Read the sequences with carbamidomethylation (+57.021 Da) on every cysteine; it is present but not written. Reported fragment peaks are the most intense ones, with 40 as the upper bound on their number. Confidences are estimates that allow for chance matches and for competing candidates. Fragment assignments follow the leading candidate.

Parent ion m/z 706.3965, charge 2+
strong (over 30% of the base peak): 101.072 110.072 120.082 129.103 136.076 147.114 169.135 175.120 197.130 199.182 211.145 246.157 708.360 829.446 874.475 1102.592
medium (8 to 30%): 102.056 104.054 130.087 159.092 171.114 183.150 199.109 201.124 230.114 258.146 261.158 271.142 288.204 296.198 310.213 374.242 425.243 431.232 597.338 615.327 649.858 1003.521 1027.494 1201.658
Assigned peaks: 147.114: y1 | 874.475: y7 | 1003.521: y8 | 1102.592: y9 | 1201.658: y10 | 649.858: y11^2+ | 211.145: b2 | 310.213: b3 | 129.103: y1-18 | 130.087: y1-17 | 183.150: a2 | 296.198: internal PVV | 425.243: internal PVVE | 102.056: imm(E) | 104.054: imm(M)
Shortlist:
1. IPVVEPEMEIKK [90%]
Molecular formula: C64H110N14O19S | Calculated monoisotopic mass: 1410.7792 Da | Error: -0.6 ppm | Explained intensity: 37% | Protein match: Mitochondrial 54S ribosomal protein MRPL50 (CAALFM_C207030CA, A0A1D8PHU0) | Observed mass: 1410.778 Da

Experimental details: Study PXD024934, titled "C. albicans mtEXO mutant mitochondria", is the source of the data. The sample was taken from Candida albicans. Conditions of this sample: material: isolated mitochondria; extract: FASP trypsin digest. Digest: trypsin. The instrument was LTQ Orbitrap Elite, and the fragmentation method was HCD.